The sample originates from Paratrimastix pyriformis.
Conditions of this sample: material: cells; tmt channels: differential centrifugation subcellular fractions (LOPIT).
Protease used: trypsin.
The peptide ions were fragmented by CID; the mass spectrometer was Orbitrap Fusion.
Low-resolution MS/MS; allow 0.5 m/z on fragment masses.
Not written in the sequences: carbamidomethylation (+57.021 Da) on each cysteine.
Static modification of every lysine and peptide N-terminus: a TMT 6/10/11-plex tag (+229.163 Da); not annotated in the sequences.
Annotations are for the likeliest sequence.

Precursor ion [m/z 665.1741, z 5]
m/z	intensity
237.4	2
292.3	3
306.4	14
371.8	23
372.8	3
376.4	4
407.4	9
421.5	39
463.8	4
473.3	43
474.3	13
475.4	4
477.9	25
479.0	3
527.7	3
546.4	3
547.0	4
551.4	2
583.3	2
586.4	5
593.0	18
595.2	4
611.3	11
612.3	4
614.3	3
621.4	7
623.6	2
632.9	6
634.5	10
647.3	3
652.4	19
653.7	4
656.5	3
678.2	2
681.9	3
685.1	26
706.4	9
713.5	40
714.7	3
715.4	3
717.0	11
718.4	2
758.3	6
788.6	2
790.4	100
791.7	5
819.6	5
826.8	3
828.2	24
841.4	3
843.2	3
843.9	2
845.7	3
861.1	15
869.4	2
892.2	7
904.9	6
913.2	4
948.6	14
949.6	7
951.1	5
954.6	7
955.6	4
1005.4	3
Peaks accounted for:
mz,ion
306.4,b3^2
371.8,b4^2
376.4,y1
421.5,b5^2
473.3,y2
477.9,b6^2
583.3,a3
586.4,y3
611.3,b3
612.3,b3 13C
788.6,y5
790.4,y16^3
828.2,y17^3
841.4,b5
843.2,b12^2
861.1,y18^3
954.6,b6
955.6,b6 13C
Proposed peptides:
- MLHMVLPELYLDKPEEHAMIPK, probability 99%
Molecular formula: C144[13C]12H252N31[15N]3O38S3 | Theoretical neutral mass: 3320.8308 Da | Intensity explained: 52% | Backbone bonds with an ion: 9 of 21 | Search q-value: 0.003 | Cleavage: one end was not made by the enzyme | Order not fixed by the main ion series: M1-H3, P7-D12, K13-H17, A18-M19